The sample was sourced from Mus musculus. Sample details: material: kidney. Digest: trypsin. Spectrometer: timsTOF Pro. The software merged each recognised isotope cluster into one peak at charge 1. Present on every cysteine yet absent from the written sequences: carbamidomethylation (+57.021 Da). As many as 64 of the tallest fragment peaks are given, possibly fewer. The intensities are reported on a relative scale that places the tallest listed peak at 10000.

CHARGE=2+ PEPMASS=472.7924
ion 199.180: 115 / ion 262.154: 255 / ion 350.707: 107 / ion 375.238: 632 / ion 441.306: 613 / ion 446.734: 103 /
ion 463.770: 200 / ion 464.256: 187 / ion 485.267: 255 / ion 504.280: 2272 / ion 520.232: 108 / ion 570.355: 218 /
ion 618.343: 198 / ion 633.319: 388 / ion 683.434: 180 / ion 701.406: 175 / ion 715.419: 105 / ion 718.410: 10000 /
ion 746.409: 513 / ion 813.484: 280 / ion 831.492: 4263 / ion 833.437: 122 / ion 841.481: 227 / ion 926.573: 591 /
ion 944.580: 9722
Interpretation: LLK[hydroxyisobutyryl]ELSR, 0.30; else IIK[hydroxyisobutyryl]ELSR, 0.30; else LLK[hydroxyisobutyryl]EISR, 0.30
The sequence fits with Ile and with Leu.
Observed mass: 943.570 Da
Ions assigned under the best match:
a2: 199.18
y2: 262.15
y5-H2O++: 350.71
y3: 375.24
b3: 441.31
y4: 504.28
b4: 570.36
b5: 683.43
y5: 718.41
y6-H2O: 813.48
y6: 831.49
precursor: 944.58